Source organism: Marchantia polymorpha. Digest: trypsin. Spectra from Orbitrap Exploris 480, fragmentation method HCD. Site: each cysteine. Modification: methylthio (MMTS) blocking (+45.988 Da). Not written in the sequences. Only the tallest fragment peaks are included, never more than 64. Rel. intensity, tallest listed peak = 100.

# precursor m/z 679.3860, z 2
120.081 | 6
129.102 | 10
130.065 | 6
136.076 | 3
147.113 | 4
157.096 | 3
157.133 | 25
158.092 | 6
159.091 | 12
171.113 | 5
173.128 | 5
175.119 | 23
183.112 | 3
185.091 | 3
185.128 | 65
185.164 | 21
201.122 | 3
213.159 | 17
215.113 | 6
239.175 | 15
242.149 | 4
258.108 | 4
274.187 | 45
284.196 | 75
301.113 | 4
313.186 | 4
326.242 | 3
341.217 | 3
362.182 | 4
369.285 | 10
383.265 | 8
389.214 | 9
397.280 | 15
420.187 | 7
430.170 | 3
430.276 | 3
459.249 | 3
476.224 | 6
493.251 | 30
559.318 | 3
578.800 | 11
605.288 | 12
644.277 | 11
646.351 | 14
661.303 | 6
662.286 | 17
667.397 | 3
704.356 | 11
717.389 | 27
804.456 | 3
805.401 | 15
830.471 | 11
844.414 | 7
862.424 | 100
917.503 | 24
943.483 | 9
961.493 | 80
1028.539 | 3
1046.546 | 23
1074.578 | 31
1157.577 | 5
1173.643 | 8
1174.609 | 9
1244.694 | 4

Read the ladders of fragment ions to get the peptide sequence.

Precursor m/z 679.3860 at 2+ works out to 1356.757 Da neutral mass.

y series, read from the C-terminus, starting from water plus a proton (19.018):
y1 175.119: +156.101 = R
y2 274.187: +99.068 = V
y3 389.214: +115.027 = D
y5 605.288: +216.074 = a gap consistent with D + T, or E + S
y6 704.356: +99.068 = V
y7 805.401: +101.045 = T
y8 862.424: +57.023 = G
y9 961.493: +99.069 = V
y10 1074.578: +113.085 = L/I
y11 1173.643: +99.065 = V
y12 1244.694: +71.051 = A
Taking the last y ion from MH+ leaves 113.07 = L/I

With a proton (1.007) as the starting point, the b ladder from the N-terminus reads:
b2 185.128: +184.121 = a gap consistent with A + L/I
b3 284.196: +99.068 = V
b4 397.280: +113.084 = L/I

From these steps alone: LAVLVGTV{216.074}DVR. L stands for leucine or isoleucine, which have the same mass.

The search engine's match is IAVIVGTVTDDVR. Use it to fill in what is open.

TD weighs 216.075, for the gap of 216.074.
Calculated mass 1356.761 Da; observed 1356.757 Da.

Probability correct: 99%
Ion assignments: 129.102 internal VG-28; 157.096 internal VG; 157.133 a2; 158.092 y1-17; 171.113 internal AV; 173.128 internal TV-28; 175.119 y1; 183.112 internal TV-18; 185.128 b2; 185.164 internal VI-28; 201.122 internal TV; 213.159 internal VI; 274.187 y2; 284.196 b3; 369.285 a4; 383.265 internal AVIV; 389.214 y3; 397.280 b4; 605.288 y5; 704.356 y6; 805.401 y7; 844.414 y8-18; 862.424 y8; 943.483 y9-18; 961.493 y9; 1074.578 y10; 1173.643 y11; 1244.694 y12
Probable second peptide in the scan: ALQESLASELAAR (2+), giving 313.186 b3; 430.276 y4; 559.318 y5; 646.351 y6; 717.389 y7; 830.471 y8; 917.503 y9; 1046.546 y10; 1174.609 y11